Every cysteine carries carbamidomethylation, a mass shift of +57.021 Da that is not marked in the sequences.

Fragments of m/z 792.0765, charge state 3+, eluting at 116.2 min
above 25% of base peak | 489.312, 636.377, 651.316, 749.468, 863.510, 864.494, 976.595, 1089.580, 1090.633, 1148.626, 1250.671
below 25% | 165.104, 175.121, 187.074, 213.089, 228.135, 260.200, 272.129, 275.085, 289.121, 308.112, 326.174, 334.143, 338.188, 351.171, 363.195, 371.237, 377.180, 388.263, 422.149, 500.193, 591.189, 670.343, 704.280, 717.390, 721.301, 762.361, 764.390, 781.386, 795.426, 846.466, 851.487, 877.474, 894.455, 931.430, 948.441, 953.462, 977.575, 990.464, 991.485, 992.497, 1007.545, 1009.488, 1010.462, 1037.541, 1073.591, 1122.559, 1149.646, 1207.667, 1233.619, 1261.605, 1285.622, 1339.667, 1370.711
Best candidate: LGTDPTHVMGLYPDLLPTDYR
Assignment confidence: 0.90
Alternative assignments: n/a
Mods: none | Precursor mass error: +16.9 ppm | Bonds covered: 9 of 20 | Protein's organism: Homo sapiens | Order taken from the database: L1-G10, P17-D19
Explained peaks: 651.316 = y5, 338.188 = y2, 1122.559 = b11, 1285.622 = b12, 1009.488 = b10, 992.497 = y8, 991.485 = b10-H2O, 764.390 = y6, 175.121 = y1, 877.474 = y7

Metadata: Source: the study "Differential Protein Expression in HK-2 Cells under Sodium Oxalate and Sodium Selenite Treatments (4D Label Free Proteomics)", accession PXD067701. In terms of species, the sample is from Homo sapiens. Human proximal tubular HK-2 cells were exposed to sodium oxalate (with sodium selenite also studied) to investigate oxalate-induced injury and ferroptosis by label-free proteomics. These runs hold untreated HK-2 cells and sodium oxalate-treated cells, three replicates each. The sample: strain: HK-2; material: cells. The protease used was trypsin. MS instrument: Q Exactive | fragmentation: HCD.